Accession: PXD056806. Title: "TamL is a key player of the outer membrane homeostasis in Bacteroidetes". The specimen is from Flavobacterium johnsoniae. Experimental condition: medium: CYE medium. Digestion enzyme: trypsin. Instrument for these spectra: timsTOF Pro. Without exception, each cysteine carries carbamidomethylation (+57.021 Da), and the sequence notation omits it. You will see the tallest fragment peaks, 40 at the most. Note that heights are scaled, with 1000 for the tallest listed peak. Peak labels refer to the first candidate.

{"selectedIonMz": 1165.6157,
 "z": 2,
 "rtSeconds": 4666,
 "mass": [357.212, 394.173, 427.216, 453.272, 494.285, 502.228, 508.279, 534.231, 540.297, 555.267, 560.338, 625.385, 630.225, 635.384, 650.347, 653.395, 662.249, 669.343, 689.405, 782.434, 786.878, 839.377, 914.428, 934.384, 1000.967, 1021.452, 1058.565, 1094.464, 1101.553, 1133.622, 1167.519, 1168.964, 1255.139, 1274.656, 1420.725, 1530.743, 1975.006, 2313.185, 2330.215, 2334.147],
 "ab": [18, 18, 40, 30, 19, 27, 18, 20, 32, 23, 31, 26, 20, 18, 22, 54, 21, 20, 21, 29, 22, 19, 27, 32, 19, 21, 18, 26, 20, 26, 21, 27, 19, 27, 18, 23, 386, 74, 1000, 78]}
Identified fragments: {"560.338": "y6+", "1420.725": "y13+", "1975.006": "y18+", "453.272": "b4+", "540.297": "b5+ +S", "653.395": "b6+ +I", "782.434": "b7+ +E", "635.384": "b6-H2O+", "2330.215": "p+", "357.212": "internal VSGL", "427.216": "internal LEPS"}
Peptide: ILEPSIEQFEVEDLQGVSGLK [90%]
Mods: none
Elemental formula: C104H168N24O36
Theoretical neutral mass: 2329.2053 Da
Matched intensity: 69%
Bond coverage: 7 of 20
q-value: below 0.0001
Measured neutral mass: 2329.217 Da